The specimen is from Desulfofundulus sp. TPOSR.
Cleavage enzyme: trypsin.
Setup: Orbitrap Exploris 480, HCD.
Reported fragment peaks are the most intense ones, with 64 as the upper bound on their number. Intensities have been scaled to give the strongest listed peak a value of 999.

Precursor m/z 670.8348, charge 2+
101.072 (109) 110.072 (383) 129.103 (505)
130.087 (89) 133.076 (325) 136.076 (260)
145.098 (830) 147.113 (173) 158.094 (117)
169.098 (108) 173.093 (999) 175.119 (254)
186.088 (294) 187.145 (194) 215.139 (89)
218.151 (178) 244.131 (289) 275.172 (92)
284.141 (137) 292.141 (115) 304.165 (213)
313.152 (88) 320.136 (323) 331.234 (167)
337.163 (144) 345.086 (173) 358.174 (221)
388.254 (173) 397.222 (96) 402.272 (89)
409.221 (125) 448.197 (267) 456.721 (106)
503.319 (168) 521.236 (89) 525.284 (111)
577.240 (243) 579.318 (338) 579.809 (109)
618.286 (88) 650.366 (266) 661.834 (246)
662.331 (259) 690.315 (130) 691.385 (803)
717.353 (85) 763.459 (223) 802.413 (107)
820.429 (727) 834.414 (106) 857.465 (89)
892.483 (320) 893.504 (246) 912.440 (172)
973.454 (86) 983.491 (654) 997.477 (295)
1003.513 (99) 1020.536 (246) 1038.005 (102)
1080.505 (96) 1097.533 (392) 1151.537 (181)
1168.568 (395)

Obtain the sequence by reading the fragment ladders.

Converting the precursor at m/z 670.8348 (2+) to neutral mass gives 1339.655 Da.

With water plus a proton (19.018) as the starting point, the y ladder from the C-terminus reads:
y1 147.113: +128.095 = K
y2 218.151: +71.038 = A
y3 331.234: +113.083 = L/I
y4 402.272: +71.038 = A
y5 503.319: +101.047 = T
y7 691.385: +188.066 = a gap that fits G + M, or S + T (order open)
y8 820.429: +129.044 = E
y9 983.491: +163.062 = Y
y10 1097.533: +114.042 = N
y11 1168.568: +71.035 = A
Remaining mass between the last y ion and MH+: 172.09 = a gap that fits A + T (order open)

With a proton (1.007) as the starting point, the b ladder from the N-terminus reads:
b2 173.093: +172.086 = a gap that fits A + T (order open)
b3 244.131: +71.038 = A
b4 358.174: +114.043 = N
b5 521.236: +163.062 = Y

What the steps support is <gap 172.086>ANYE<gap 188.066>TALAK; they leave the rest open. I and L are not distinguished.

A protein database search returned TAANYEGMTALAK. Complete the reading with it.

TA weighs 172.085, for the gap of 172.086.
GM weighs 188.062, for the gap of 188.066.
Peptide mass: 1339.644 Da (calculated).

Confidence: 99%
Peaks accounted for: 147.113 y1 +K; 218.151 y2 +A; 331.234 y3 +L; 402.272 y4 +A; 503.319 y5 +T; 691.385 y7 +GM; 820.429 y8 +E; 983.491 y9 +Y; 1097.533 y10 +N; 1168.568 y11 +A; 173.093 b2 +TA; 244.131 b3 +A; 358.174 b4 +N; 521.236 b5 +Y; 129.103 y1-H2O; 130.087 y1-NH3; 802.413 y8-H2O; 1080.505 y10-NH3; 1151.537 y11-NH3; 145.098 a2; 661.834 precursor-H2O++; 158.094 internal AN-CO; 186.088 internal AN; 136.076 imm(Y); 662.331 precursor-H2O++ isotope